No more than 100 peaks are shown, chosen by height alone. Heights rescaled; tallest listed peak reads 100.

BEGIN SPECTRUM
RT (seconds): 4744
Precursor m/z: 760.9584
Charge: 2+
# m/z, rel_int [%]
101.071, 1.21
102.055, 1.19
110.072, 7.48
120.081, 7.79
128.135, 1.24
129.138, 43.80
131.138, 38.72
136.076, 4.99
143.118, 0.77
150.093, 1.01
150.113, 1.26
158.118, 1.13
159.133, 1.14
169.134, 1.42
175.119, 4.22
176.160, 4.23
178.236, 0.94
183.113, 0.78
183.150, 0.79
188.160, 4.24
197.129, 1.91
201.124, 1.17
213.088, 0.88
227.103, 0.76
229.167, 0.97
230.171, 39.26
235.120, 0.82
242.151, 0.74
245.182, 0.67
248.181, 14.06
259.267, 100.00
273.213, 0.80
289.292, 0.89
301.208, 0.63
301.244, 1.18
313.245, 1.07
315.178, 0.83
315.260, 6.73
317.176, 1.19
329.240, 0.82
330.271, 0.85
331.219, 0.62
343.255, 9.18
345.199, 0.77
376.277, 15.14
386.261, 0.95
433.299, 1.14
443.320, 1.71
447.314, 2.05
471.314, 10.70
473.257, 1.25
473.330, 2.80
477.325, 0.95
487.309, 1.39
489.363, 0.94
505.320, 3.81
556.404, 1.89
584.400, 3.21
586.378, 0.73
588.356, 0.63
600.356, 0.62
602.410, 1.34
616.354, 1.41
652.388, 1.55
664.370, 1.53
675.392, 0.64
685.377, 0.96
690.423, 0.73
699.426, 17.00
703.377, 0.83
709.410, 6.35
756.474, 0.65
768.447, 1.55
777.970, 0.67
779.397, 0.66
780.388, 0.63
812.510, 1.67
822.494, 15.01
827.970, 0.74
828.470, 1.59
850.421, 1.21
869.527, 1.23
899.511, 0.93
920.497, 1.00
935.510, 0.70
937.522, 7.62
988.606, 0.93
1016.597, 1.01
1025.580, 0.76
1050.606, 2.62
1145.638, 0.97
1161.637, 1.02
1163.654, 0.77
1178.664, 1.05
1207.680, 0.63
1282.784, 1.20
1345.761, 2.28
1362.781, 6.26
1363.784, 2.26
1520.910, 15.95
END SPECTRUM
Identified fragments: y1 at 376.277; y2 at 505.320; y3 at 652.388; y4 at 709.410; y5 at 822.494; y6 at 937.522; y7 at 1050.606; y8 at 1178.664; b1 at 343.255; b2 at 471.314; b3 at 584.400; b4 at 699.426; b5 at 812.510; b6 at 869.527; b7 at 1016.597; b8 at 1145.638; y2-H2O at 487.309; y6-NH3 at 920.497; y8-NH3 at 1161.637; a1 at 315.260; a2 at 443.320; a3 at 556.404; a7 at 988.606; parent at 1520.910; imm(Q) at 101.071; imm(E) at 102.055; imm(F) at 120.081; tag ion at 230.171; reporter at 128.135; reporter at 129.138; reporter at 131.138
Proposed sequence: (tmt)-LQLDLGFEK(tmt) - 99%
Elemental formula: C65[13C]8H119N13[15N]2O19; Calculated mass: 1519.9016 Da; Mass error: +0.4 ppm; Bond coverage: 8 of 8; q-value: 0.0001; Stretches of unproven order: none

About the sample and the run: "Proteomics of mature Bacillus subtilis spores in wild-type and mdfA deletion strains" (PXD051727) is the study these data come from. The origin of the sample is Bacillus subtilis PY79. The sample: strain: PY79; material: mature spores; extract: high pH reversed-phase peptide fraction; fraction: 5. The protein sample was treated with trypsin for digestion. The experiment used Orbitrap Fusion as its mass spectrometer.